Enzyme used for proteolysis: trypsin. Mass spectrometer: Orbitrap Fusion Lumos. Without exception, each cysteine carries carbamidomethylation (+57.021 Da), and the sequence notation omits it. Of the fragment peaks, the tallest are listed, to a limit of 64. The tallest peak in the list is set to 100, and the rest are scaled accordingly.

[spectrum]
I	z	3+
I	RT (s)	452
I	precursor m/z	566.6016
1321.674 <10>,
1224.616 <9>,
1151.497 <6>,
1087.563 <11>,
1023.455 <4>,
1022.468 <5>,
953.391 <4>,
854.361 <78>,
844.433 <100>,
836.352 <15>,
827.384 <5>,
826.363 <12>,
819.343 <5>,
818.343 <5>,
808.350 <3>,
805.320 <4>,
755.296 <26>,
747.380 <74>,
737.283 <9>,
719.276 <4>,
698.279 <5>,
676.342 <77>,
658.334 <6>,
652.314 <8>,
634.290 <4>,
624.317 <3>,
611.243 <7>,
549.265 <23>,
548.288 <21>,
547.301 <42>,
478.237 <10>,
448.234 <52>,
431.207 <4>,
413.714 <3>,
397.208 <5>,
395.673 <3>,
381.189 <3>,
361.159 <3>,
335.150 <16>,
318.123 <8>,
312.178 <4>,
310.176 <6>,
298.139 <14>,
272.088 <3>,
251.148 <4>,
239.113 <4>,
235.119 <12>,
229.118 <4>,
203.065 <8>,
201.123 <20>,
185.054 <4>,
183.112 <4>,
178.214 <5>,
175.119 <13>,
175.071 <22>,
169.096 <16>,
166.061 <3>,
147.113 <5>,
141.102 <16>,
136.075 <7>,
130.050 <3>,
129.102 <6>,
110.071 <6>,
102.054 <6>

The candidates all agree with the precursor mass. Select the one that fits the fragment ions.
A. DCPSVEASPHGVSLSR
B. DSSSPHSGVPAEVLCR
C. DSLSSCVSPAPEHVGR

DSSSPHSGVPAEVLCR, candidate B. Count of matched b and y ions: 1 for A, 17 for B and 3 for C.

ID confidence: almost certain
Marked peaks: Imm-E 102.054, Imm-H 110.071, int(PA-CO) 141.102, int(PA) 169.096, a2 175.071, y1 175.119, b2-H2O 185.054, int(EV-CO) 201.123, b2 203.065, int(EV) 229.118, int(PH) 235.119, b3-H2O 272.088, int(PAE) 298.139, y2-NH3 318.123, y2 335.150, int(HSGV) 381.189, int(VPAE) 397.208, y7-H2O(2+) 413.714, y3-NH3 431.207, y3 448.234, y4 547.301, b6 611.243, y5-H2O 658.334, y5 676.342, b7 698.279, b8-H2O 737.283, y6 747.380, b8 755.296, b9-H2O 836.352, y7 844.433, b9 854.361, b11 1022.468, y10 1087.563, b12 1151.497, y11 1224.616, y12 1321.674